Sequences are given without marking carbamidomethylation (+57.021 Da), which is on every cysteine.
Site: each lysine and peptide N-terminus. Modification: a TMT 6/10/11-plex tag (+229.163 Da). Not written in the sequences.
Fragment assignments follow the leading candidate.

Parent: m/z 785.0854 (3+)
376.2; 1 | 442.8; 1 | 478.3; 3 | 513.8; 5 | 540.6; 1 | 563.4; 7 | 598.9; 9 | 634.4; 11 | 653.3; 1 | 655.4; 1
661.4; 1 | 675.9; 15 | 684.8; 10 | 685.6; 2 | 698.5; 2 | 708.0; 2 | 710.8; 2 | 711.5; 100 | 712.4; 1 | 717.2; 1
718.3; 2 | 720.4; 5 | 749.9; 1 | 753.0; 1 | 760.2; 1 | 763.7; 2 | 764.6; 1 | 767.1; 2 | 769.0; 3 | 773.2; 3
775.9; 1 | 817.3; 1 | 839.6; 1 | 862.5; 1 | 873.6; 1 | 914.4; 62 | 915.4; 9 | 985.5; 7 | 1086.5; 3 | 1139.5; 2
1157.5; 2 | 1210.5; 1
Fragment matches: {"478.3": "b9^2", "513.8": "b10^2", "563.4": "b11^2", "598.9": "b12^2", "634.4": "b13^2", "675.9": "b14-H2O^2", "684.8": "b14^2", "711.5": "b15-H2O^2", "720.4": "b15^2", "769.0": "b16^2", "914.4": "y8", "915.4": "y8 M+1", "985.5": "y9", "1086.5": "y10", "1139.5": "y11-H2O"}
Suggested sequence: AVEAAAAAAAVAATAPGPEMVER (prob. 0.90)
Molecular formula: C98[13C]4H170N27[15N]O33S | Error: +1.4 ppm | Intensity explained: 86% | Bond coverage: 8 of 22 | Protein match: Isoform 2 of N-lysine methyltransferase KMT5A (KMT5A, Q9NQR1-2) | Location: 12-34 | Taxon: Homo sapiens | Precursor neutral mass: 2352.234 Da

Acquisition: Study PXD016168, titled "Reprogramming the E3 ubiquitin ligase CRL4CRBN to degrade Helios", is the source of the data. The material is from Homo sapiens. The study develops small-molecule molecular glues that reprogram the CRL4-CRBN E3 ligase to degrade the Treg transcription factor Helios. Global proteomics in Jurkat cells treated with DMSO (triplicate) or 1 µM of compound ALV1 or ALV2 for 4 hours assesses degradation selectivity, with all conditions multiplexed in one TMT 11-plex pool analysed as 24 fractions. Sample details: run type: fraction series; strain: Jurkat; material: cells; health: T-cell acute lymphoblastic leukemia cell line; time: 4 hours; tmt channels: vehicle (DMSO) x3, ALV1 1 µM, ALV2 1 µM; fraction: 3. Peptides were produced with trypsin as the protease. Data were collected with CID fragmentation on Orbitrap Fusion Lumos. MS2 resolution: low (0.5 m/z tolerance).